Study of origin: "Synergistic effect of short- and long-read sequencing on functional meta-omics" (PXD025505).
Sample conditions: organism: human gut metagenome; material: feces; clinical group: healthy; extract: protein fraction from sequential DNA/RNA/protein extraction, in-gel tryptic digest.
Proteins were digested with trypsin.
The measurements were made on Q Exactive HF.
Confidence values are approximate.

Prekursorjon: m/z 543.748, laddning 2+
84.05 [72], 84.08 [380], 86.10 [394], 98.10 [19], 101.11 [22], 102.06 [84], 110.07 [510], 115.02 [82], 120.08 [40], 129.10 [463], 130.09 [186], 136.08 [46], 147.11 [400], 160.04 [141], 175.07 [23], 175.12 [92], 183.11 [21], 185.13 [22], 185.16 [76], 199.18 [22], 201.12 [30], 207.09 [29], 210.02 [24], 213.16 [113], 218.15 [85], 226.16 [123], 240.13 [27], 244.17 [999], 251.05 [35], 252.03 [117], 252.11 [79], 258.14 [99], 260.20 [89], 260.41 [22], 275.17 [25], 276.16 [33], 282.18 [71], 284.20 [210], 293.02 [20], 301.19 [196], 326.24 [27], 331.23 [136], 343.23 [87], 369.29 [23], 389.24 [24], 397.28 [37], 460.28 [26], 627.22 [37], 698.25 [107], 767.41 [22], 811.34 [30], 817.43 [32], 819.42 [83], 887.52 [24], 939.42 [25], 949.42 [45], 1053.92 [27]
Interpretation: HNDMEALEK (0.99)
Formula: C44H71N13O17S | Monoisotopic mass: 1085.4812 Da | Matched intensity: 47% | Cleavages seen: 6 of 8 | Residues the ladder does not order: D3-E5
Marked peaks:
84.05 [72] = E-18 immonium, 84.08 [380] = K-17 immonium, 86.10 [394] = L/I immonium, 98.10 [19] = ?, 101.11 [22] = K immonium, 102.06 [84] = E immonium, 110.07 [510] = H immonium, 115.02 [82] = ?, 120.08 [40] = ?, 129.10 [463] = y(1)-18, 130.09 [186] = y(1)-17, 136.08 [46] = ?, 147.11 [400] = y(1), 160.04 [141] = ?, 175.07 [23] = ?, 175.12 [92] = ?, 183.11 [21] = ?, 185.13 [22] = ?, 185.16 [76] = ?, 199.18 [22] = ?, 201.12 [30] = ?, 207.09 [29] = ?, 210.02 [24] = ?, 213.16 [113] = ?, 218.15 [85] = ?, 226.16 [123] = ?, 240.13 [27] = ?, 244.17 [999] = ?, 251.05 [35] = ?, 252.03 [117] = ?, 252.11 [79] = b(2), 258.14 [99] = y(2)-18, 260.20 [89] = ?, 260.41 [22] = ?, 275.17 [25] = ?, 276.16 [33] = y(2), 282.18 [71] = ?, 284.20 [210] = ?, 293.02 [20] = ?, 301.19 [196] = ?, 326.24 [27] = ?, 331.23 [136] = ?, 343.23 [87] = ?, 369.29 [23] = ?, 389.24 [24] = y(3), 397.28 [37] = ?, 460.28 [26] = y(4), 627.22 [37] = b(5), 698.25 [107] = b(6), 767.41 [22] = ?, 811.34 [30] = b(7), 817.43 [32] = ?, 819.42 [83] = ?, 887.52 [24] = ?, 939.42 [25] = ?, 949.42 [45] = y(8), 1053.92 [27] = ?